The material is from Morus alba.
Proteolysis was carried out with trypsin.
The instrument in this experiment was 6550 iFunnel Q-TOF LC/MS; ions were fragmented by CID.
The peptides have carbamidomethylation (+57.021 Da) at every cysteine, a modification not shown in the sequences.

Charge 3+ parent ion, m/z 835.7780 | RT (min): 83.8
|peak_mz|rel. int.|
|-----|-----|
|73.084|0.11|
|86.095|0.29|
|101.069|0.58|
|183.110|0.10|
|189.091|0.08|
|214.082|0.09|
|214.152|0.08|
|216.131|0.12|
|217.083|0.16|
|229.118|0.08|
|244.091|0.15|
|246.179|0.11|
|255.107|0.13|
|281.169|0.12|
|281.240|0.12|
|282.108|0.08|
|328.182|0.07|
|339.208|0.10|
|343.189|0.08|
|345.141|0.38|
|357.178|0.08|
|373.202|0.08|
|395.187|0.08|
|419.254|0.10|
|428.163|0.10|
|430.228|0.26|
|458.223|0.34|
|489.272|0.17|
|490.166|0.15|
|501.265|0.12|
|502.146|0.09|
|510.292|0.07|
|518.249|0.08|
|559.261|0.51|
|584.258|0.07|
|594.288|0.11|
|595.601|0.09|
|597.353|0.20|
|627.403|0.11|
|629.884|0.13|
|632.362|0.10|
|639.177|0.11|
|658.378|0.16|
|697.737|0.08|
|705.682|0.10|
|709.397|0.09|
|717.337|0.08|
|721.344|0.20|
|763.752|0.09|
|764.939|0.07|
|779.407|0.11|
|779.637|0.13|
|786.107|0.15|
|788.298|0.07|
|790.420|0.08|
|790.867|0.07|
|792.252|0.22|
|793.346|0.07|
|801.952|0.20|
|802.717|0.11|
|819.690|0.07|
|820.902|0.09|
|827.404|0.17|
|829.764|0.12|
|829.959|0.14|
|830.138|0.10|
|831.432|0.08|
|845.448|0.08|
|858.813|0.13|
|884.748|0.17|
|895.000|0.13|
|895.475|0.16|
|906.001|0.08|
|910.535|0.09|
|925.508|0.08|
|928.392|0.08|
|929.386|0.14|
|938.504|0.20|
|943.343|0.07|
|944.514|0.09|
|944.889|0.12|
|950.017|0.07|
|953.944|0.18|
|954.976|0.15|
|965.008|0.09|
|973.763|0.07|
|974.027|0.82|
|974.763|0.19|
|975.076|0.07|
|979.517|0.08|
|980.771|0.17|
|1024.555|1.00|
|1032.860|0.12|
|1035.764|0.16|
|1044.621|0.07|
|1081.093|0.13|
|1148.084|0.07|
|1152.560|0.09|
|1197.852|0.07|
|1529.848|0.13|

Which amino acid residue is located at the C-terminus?
Lysine, i.e. K.

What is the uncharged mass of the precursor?
The neutral mass is 2504.312 Da, from (m/z − 1.00728) × 3.

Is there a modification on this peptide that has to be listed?
No modifications to list.

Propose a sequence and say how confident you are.
TDQITASMENGVLTVTVLKEEVK
Confidence: 0.99

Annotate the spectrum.
y2 246.179, y5 632.362, y9 1044.621, y11++ 629.884, y14++ 764.939, y16++ 895.000, y17++ 938.504, y18++ 974.027, y19++ 1024.555, y20++ 1081.093, y21+++ 763.752, b2 217.083, b3 345.141, b4 458.223, b5 559.261, b7 717.337, y18-H2O++ 965.008, a2 189.091, a4 430.228, parent-H2O+++ 829.764, int DQI 357.178, imm(L/I) 86.095